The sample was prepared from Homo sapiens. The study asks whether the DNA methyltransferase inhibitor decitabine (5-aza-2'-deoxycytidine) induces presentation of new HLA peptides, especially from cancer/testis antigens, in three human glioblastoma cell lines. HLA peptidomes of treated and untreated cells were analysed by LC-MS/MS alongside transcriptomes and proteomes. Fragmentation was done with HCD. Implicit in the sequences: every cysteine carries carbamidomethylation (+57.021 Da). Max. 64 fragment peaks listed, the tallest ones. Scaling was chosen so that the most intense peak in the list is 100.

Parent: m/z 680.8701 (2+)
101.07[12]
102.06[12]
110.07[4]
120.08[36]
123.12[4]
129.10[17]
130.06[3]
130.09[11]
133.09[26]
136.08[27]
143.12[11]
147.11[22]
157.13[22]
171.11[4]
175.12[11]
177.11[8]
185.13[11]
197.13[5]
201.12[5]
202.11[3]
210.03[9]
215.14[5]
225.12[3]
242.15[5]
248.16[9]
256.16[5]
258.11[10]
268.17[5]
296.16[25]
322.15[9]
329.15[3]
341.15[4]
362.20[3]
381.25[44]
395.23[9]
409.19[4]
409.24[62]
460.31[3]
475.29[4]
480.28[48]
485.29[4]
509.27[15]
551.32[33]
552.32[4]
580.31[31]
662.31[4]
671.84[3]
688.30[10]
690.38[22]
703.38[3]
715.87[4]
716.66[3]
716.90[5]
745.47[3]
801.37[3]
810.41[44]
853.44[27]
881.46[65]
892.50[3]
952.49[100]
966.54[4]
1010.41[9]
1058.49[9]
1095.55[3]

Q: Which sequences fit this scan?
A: [Gln->pyro-Glu]-QIAIAAMVANFTK, 99%

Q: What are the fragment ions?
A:
mz,ion
952.49,y9
881.46,y8
409.24,b4
480.28,b5
381.25,a4
810.41,y7
120.08,F immonium
551.32,b6
580.31,y5
296.16,b3
157.13,int IA-CO
147.11,y1
129.10,y1-H2O
509.27,y4
101.07,Q immonium
185.13,int IA
143.12,int VA-CO
130.09,y1-NH3
395.23,y3
248.16,y2
268.17,a3
197.13,a2
256.16,int AIA
171.11,int VA
225.12,b2

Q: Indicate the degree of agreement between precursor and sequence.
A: The mass error is +2.6 ppm, as the calculated m/z is 680.8683.

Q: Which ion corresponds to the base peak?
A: Identity of m/z 952.49: y9 - the last 9 residues (AAMVANFTK), charge 1+.